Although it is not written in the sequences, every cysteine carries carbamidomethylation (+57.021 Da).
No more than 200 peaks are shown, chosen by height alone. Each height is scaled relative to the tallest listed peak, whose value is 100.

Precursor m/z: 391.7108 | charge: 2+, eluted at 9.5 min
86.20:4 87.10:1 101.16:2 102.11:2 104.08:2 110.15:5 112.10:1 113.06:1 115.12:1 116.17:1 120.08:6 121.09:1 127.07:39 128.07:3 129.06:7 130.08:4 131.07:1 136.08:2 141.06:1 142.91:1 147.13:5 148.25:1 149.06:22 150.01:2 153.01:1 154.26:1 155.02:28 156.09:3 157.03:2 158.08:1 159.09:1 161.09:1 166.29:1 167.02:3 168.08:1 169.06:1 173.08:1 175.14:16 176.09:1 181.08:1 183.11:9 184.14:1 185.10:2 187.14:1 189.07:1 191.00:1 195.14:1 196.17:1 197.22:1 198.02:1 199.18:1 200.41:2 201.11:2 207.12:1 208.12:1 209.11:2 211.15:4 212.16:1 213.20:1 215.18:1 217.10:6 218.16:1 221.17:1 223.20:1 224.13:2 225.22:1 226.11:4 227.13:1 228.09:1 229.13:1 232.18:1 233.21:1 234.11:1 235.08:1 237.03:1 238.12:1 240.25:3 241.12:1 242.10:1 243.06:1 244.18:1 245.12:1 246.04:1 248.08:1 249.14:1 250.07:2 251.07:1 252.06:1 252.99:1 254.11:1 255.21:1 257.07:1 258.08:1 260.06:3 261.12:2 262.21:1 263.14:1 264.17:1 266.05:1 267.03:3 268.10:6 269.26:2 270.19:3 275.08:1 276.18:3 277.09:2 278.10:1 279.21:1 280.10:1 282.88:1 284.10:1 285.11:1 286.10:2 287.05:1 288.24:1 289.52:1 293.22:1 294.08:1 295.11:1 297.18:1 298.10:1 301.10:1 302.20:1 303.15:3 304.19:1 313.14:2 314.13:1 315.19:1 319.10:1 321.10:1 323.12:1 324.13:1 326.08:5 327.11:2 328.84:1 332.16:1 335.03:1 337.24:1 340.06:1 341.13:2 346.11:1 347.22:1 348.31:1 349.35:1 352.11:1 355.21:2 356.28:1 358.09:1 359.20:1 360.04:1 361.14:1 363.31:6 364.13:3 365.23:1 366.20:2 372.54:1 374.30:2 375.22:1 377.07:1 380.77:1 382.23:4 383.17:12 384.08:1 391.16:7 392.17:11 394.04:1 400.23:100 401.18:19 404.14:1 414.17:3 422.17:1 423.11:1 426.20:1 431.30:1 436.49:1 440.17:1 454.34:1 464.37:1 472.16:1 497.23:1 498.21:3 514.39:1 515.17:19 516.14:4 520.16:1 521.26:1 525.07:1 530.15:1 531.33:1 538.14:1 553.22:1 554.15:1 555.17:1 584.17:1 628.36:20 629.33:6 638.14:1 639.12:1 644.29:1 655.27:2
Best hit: GPLDPQR
Confidence: high, 99%
PTMs: none | Error: -1.5 ppm | Matched intensity: 47% | Species: Homo sapiens | Residues the ladder does not order: G1-P2
Explained peaks: y1 +R 175.14, y2 +Q 303.15, y3 +P 400.23, y4 +D 515.17, y5 +L 628.36, b2 +GP 155.02, b3 +L 268.10, y2-NH3 286.10, y3-H2O 382.23, y4-NH3 498.21, b3-H2O 250.07, a2 127.07, a3 240.25, L/I immonium 86.20, y3 isotope 401.18, y4 isotope 516.14, y5 isotope 629.33

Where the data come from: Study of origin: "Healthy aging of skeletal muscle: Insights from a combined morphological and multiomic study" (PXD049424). The sample material stems from Homo sapiens. Recorded for this sample: material: skeletal muscle biopsy; clinical group: healthy (no neuromuscular disorder); extract: whole tissue protein lysate, tryptic digest. Protein digestion was performed with trypsin. Acquired on Orbitrap Fusion Lumos with HCD. The fragment scans are low resolution (about ±0.5 m/z).